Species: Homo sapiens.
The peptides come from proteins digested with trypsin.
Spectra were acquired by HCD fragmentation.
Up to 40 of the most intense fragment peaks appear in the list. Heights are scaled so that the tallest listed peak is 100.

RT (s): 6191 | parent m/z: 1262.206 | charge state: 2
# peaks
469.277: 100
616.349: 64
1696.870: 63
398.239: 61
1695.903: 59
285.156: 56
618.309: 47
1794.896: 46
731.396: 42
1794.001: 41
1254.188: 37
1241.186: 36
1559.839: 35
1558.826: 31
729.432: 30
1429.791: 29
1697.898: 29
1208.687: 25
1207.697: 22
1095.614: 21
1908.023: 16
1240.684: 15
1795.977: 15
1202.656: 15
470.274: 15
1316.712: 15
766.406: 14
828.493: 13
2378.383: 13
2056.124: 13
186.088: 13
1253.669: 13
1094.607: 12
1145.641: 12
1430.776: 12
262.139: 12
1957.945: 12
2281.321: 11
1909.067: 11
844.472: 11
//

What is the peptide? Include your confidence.
1) (carb)-AAVLAFLVHELNGSTLIINEIDK: highly likely

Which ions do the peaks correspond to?
b2 186.088
y2 262.139
b3 285.156
b4 398.239
b5 469.277
b6 616.349
y5 618.309
b7 729.432
y6 731.396
b8 828.493
y7 844.472
b10 1094.607
y10 1145.641
y11 1202.656
b11 1207.697
precursor-NH3^2 1253.669
y12 1316.712
y13 1429.791
y14 1558.826
y14 M+1 1559.839
y15 1695.903
y17 1908.023

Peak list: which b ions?
b2, b3, b4, b5, b6, b7, b8, b10 and b11.

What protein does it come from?
Bromodomain adjacent to zinc finger domain protein 2A (BAZ2A, Q9UIF9), residues 972 to 994.

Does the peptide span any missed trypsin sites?
No missed sites.